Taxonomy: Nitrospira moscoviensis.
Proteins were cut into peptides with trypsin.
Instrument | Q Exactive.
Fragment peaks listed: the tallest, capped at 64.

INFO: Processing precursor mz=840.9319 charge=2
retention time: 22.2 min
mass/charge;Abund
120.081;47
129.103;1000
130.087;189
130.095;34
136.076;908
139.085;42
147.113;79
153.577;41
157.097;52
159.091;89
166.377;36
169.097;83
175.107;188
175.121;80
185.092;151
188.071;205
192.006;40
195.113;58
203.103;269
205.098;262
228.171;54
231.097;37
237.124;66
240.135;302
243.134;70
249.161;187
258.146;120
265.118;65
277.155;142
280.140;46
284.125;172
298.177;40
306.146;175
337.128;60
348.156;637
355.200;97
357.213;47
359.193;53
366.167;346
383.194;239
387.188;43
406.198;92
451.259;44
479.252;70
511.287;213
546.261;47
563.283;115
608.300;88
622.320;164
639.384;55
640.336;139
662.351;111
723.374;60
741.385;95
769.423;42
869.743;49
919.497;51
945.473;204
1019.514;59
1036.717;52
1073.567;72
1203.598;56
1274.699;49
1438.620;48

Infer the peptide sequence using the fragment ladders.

Given a precursor m/z of 840.9319 and a charge of 2+, the neutral mass equals 1679.849 Da.

y ions in order from the C-terminus, measured from water plus a proton (19.018):
y1 205.098: +186.080 = W
y2 306.146: +101.048 = T
y4 563.283: +257.137 = a gap that could be E + K, or R + T
y5 662.351: +99.068 = V
y(n) 945.473: +283.122 = a gap that could be P + W
y(n) 1073.567: +128.094 = K
The last y ion falls 607.29 short of MH+, which corresponds to a gap, not read here

b series from the N-terminal end, starting value H+ (1.007):
b2 203.103: +202.096 = a gap that could be A + M, or C + V, or T + T
b3 366.167: +163.064 = Y
b4 479.252: +113.085 = L/I
b5 608.300: +129.048 = E
b(n) 1019.514: +411.214 = a gap, not read here

So far the sequence reads <202.096>YLEK<283.122>V<257.137>TW, with masses in place of the unread parts. L is written for L/I.

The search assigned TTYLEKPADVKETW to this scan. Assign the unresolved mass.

202.096: TT, 202.095 by calculation
283.122: PAD, 283.117 by calculation
257.137: KE, 257.138 by calculation
Calculated mass 1679.841 Da; observed 1679.849 Da.

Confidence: very high, 99%
Peak identities:
ion	m/z
y(1)	205.098
y(2)	306.146
y(4)	563.283
y(5)	662.351
y(8)	945.473
y(9)	1073.567
b(2)	203.103
b(3)	366.167
b(4)	479.252
b(5)	608.300
b(9)	1019.514
y(4)-NH3	546.261
b(2)-H2O	185.092
b(3)-H2O	348.156
a(2)	175.107
a(4)	451.259
int PA	169.097
int VK	228.171
int ET	231.097
int TY-CO	237.124
int EK-H2O	240.135
int LE	243.134
int YL-CO	249.161
int EK	258.146
int TY	265.118
int YL	277.155
int PAD	284.125
int EKP	355.200
int VKE	357.213
int KET	359.193
int PADV	383.194
int YLE	406.198
int PADVK	511.287
int PADVKE	640.336
immonium Y	136.076
immonium W	159.091